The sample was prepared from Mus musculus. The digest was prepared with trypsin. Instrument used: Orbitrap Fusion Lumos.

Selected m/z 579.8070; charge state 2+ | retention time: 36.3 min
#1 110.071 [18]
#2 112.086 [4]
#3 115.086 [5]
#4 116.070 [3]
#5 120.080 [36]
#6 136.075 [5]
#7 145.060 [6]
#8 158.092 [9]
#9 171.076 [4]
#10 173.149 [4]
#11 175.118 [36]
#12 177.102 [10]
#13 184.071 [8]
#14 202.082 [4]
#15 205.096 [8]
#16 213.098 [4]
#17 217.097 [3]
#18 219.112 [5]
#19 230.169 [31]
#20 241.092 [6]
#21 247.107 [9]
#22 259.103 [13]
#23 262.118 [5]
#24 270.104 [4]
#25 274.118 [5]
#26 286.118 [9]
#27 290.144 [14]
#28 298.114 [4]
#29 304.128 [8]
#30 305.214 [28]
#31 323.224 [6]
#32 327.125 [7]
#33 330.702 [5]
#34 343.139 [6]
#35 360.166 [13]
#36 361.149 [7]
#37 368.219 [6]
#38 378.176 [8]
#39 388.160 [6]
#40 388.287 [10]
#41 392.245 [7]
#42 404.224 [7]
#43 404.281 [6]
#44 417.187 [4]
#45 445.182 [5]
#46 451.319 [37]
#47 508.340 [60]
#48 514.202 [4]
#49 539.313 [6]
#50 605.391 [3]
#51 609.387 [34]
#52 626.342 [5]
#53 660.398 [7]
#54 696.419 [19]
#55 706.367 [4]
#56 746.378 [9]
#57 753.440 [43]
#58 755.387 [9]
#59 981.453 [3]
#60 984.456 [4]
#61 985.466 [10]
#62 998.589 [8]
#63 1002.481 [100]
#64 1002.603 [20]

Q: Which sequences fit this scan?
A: GSGGFGSTGK[TMTpro]
Estimated probability: 0.99

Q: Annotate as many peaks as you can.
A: 451.319: y1, 508.340: y2, 609.387: y3, 696.419: y4, 753.440: y5, 145.060: b2, 202.082: b3, 259.103: b4, 368.219: y5-H2O++, 184.071: b3-H2O, 241.092: b4-H2O, 388.160: b5-H2O, 445.182: b6-H2O, 262.118: GGF internal, 120.080: imm. F, 305.214: cleaved tag

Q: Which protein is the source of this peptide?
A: Deoxyuridine 5'-triphosphate nucleotidohydrolase (Dut, Q9CQ43), residues 152 to 161.

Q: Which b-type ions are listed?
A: b2, b3 and b4.

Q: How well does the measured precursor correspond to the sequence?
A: Error in ppm: -0.6 (calculated m/z 579.8073).